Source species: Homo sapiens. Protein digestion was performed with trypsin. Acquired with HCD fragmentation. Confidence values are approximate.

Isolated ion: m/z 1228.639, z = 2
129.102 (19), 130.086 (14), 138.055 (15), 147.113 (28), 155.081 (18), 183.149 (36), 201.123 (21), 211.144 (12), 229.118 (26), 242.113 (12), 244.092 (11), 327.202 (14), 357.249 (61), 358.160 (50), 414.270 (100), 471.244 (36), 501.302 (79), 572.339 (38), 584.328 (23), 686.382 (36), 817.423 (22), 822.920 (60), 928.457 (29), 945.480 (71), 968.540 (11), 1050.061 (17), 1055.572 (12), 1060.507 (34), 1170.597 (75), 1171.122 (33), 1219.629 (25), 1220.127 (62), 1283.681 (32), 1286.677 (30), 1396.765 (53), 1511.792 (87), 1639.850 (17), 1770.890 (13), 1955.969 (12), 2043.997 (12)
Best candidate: DLELLLDRSDLIDQMNASGPIK [0.99]
Formula: C105H178N28O37S
Theoretical neutral mass: 2455.2628 Da
Backbone bonds with an ion: 19 of 21
Organism: Homo sapiens
Order not shown by the fragments: L6-D7, P20-I21
Matched peaks: y(1)-H2O = 129.102; y(1)-NH3 = 130.086; y(1) = 147.113; int. GP = 155.081; int. PI-CO = 183.149; a(2) = 201.123; int. PI = 211.144; b(2) = 229.118; int. SGP = 242.113; int. DQ = 244.092; y(3) = 357.249; b(3) = 358.160; y(4) = 414.270; b(4) = 471.244; y(5) = 501.302; y(6) = 572.339; b(5) = 584.328; y(7) = 686.382; y(8) = 817.423; y(15) 2+ = 822.920; y(9)-NH3 = 928.457; y(9) = 945.480; b(8) = 968.540; y(19) 2+ = 1050.061; b(9) = 1055.572; y(10) = 1060.507; b(10) = 1170.597; y(21) 2+ = 1171.122; p-H2O 2+ = 1219.629; p-NH3 2+ = 1220.127; b(11) = 1283.681; y(12) = 1286.677; b(12) = 1396.765; b(13) = 1511.792; b(14) = 1639.850; b(15) = 1770.890; b(17) = 1955.969